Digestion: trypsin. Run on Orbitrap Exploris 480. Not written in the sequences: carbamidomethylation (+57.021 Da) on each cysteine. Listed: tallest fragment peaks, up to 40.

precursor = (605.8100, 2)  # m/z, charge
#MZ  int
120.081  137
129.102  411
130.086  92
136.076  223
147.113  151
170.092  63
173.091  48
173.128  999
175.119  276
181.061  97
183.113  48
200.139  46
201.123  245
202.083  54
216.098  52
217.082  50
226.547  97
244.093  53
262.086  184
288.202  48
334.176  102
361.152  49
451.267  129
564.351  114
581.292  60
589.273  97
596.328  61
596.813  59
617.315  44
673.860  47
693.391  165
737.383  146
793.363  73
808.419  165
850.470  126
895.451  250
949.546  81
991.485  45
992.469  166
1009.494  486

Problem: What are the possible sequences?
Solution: NM[Oxidation]VIGVTEGFK
Confidence: 0.99
Also possible: none in contention

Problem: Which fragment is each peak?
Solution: 120.08 imm(F); 129.10 y1-18; 130.09 y1-17; 147.11 y1; 262.09 b2; 334.18 y3-17; 361.15 b3; 581.29 y5; 596.81 parent-18^2; 737.38 y7; 850.47 y8; 949.55 y9

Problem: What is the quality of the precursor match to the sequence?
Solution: The mass error is -0.8 ppm, as the calculated m/z is 605.8105.